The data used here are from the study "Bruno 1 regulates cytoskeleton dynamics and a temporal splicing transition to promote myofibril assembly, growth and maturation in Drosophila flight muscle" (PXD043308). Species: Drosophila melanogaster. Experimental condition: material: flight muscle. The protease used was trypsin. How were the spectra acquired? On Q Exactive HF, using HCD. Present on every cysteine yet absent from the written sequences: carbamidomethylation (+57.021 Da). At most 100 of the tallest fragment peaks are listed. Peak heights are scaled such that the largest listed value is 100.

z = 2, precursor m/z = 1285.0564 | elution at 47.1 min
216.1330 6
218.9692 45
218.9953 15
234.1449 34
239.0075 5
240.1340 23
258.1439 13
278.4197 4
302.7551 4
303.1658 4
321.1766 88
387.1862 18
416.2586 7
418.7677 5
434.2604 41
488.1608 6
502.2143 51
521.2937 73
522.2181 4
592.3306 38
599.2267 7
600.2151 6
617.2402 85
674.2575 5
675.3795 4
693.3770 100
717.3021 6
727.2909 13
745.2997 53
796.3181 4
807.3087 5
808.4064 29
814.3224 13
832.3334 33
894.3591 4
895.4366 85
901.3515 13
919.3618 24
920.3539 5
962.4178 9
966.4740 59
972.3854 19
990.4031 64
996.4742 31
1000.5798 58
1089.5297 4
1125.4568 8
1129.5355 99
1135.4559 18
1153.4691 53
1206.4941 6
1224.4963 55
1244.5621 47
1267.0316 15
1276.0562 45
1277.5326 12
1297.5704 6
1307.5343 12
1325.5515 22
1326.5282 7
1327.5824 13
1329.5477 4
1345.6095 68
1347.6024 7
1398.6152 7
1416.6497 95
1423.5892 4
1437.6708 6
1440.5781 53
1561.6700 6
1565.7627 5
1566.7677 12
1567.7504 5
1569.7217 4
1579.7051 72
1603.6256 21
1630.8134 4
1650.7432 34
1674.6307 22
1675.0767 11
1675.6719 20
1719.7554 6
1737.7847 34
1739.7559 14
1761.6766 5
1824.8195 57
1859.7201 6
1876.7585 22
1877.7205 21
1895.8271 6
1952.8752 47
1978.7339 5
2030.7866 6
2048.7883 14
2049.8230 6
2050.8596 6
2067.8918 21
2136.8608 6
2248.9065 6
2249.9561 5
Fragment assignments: 234.1449 is y2, 321.1766 is y3, 434.2604 is y4, 521.2937 is y5, 592.3306 is y6, 693.3770 is y7, 808.4064 is y8, 895.4366 is y9, 966.4740 is y10, 1129.5355 is y11, 1244.5621 is y12, 1345.6095 is y13, 1416.6497 is y14, 1579.7051 is y15, 1650.7432 is y16, 1737.7847 is y17, 1824.8195 is y18, 1895.8271 is y19, 1952.8752 is y20, 2067.8918 is y21, 258.1439 is b2, 387.1862 is b3, 502.2143 is b4, 617.2402 is b5, 674.2575 is b6, 745.2997 is b7, 832.3334 is b8, 919.3618 is b9, 990.4031 is b10, 1153.4691 is b11, 1224.4963 is b12, 1325.5515 is b13, 1440.5781 is b14, 1603.6256 is b15, 1876.7585 is b18, 2048.7883 is b20, 2248.9065 is b22, 216.1330 is y2-H2O, 303.1658 is y3-H2O, 1327.5824 is y13-H2O, 1398.6152 is y14-H2O, 1719.7554 is y17-H2O, 2050.8596 is y21-NH3, 240.1340 is b2-H2O, 599.2267 is b5-H2O, 600.2151 is b5-NH3, 727.2909 is b7-H2O, 814.3224 is b8-H2O, 901.3515 is b9-H2O, 972.3854 is b10-H2O, 1135.4559 is b11-H2O, 1206.4941 is b12-H2O, 1307.5343 is b13-H2O, 1859.7201 is b18-NH3, 2030.7866 is b20-H2O, 717.3021 is a7, 1276.0562 is precursor-H2O++
Peptide: KEEDDGASSAYATDYASDTASLSSK - very high, 99%
Modified residues: none | Calculated mass: 2568.0987 Da | Error: -0.2 ppm | Matched intensity: 82% | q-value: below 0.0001 | Protein: Stretchin-Mlck, isoform R (Strn-Mlck, A1ZA73) | Position in protein: 1214-1238 | Order not fixed by the main ion series: K1-E2, S24-K25